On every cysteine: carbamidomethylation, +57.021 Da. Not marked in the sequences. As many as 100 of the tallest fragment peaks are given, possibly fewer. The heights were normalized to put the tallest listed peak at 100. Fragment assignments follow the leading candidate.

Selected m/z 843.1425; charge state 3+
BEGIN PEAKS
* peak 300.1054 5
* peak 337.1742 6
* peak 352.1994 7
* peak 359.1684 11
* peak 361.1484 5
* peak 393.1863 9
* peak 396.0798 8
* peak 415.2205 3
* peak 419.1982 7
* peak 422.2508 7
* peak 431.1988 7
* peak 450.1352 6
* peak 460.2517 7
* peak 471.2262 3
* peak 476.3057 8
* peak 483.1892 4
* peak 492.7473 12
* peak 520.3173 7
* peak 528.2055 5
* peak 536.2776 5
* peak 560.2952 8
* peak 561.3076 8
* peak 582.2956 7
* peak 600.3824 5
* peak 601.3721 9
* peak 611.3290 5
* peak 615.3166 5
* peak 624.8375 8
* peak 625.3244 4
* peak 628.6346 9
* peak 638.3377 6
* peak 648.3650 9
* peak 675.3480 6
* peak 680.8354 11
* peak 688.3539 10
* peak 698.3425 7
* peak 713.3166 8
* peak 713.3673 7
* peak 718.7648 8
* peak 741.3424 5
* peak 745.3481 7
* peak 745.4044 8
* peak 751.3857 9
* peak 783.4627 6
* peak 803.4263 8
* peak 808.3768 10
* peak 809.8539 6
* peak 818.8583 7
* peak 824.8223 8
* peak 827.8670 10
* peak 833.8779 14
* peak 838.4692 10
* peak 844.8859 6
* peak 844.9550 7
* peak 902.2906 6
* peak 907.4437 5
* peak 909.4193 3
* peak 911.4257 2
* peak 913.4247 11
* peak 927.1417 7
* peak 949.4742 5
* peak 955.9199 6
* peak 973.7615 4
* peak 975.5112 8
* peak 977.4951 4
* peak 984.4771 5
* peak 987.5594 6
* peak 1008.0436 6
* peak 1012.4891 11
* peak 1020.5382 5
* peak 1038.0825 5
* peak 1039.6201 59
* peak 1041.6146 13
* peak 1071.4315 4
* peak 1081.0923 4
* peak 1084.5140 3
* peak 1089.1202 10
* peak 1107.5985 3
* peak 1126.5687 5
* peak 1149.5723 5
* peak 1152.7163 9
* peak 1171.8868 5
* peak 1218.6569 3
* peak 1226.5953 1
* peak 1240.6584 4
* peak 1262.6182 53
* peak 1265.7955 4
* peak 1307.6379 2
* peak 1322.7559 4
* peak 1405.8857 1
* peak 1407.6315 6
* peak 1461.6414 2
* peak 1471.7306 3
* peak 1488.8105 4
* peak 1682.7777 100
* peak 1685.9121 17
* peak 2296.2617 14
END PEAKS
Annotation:
- 352.1994: b3
- 520.3173: y9^2
- 536.2776: b5-H2O
- 600.3824: y5
- 625.3244: b6
- 688.3539: b12^2
- 987.5594: y17^2
- 1008.0436: b18^2
- 1012.4891: b9
- 1038.0825: y18^2
- 1039.6201: y9
- 1152.7163: y10
- 1262.6182: b11
- 1265.7955: y11
- 1488.8105: b13
- 2296.2617: y20-NH3
Ranking: {"TLHTTASNWLHLIPQTLSPLKR": "90%"}
Modifications: none
Chemical formula: C115H187N33O31
Bond coverage: 10 of 21
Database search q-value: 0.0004
Species: Mus musculus

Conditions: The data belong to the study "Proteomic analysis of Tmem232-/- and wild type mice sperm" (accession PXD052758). The sample was obtained from Mus musculus. Experimental condition: material: sperm from caudal epididymis; time: 8 weeks old; multiplexed genotypes: Tmem232 knockout and wild type. Enzymatic digestion was performed using trypsin. The data come from timsTOF Pro. Multiply charged fragments may be listed at their singly charged m/z, since the data were charge-deconvoluted.